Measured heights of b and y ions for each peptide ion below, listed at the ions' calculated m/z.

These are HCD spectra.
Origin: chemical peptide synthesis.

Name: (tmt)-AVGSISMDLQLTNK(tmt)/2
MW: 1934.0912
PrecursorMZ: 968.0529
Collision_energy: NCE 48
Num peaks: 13
301.21 999 b1
376.28 200 y1
400.28 340 b2
457.30 340 b3
490.32 100 y2
544.33 440 b4
591.37 90 y3
657.41 120 b5
704.45 30 y4
744.45 90 b6
875.49 20 b7
990.51 150 b8
1103.60 10 b9

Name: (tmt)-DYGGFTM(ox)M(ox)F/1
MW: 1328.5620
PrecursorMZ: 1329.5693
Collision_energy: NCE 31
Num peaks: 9
313.12 60 y2
345.20 529 b1
460.16 30 y3
508.26 340 b2
565.28 340 b3
622.30 500 b4
769.37 989 b5
870.42 999 b6
1017.45 280 b7

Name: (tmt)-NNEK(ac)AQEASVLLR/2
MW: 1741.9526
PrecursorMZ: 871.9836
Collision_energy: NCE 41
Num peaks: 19
175.12 999 y1
288.20 130 y2
344.21 400 b1
401.29 160 y3
458.26 220 b2
478.75 30 b6++
500.36 50 y4
543.27 80 b7++
587.30 360 b3
587.39 40 y5
658.42 180 y6
757.40 320 b4
787.47 30 y7
828.44 220 b5
915.53 40 y8
956.50 80 b6
986.56 50 y9
1085.54 40 b7
1243.61 20 b9

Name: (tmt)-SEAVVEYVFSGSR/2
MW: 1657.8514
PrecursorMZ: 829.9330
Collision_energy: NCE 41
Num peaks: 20
175.12 769 y1
262.15 40 y2
317.20 310 b1
319.17 120 y3
406.20 160 y4
446.24 609 b2
517.28 719 b3
553.27 170 y5
616.35 999 b4
652.34 110 y6
715.42 490 b5
815.40 350 y7
844.46 979 b6
944.45 190 y8
1007.52 410 b7
1043.52 260 y9
1106.59 110 b8
1142.58 150 y10
1213.62 290 y11
1342.66 100 y12

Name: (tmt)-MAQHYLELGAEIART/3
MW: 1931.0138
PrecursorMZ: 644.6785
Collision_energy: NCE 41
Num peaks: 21
120.07 30 y1
276.17 20 y2
347.20 30 y3
349.19 629 b4++
361.21 80 b1
430.72 190 b5++
432.25 210 b2
460.29 80 y4
487.26 50 b6++
551.78 60 b7++
560.31 999 b3
589.33 30 y5
636.83 10 b9++
660.37 40 y6
697.37 210 b4
717.39 180 y7
830.47 120 y8
860.43 10 b5
959.52 100 y9
1072.60 90 y10
1235.66 30 y11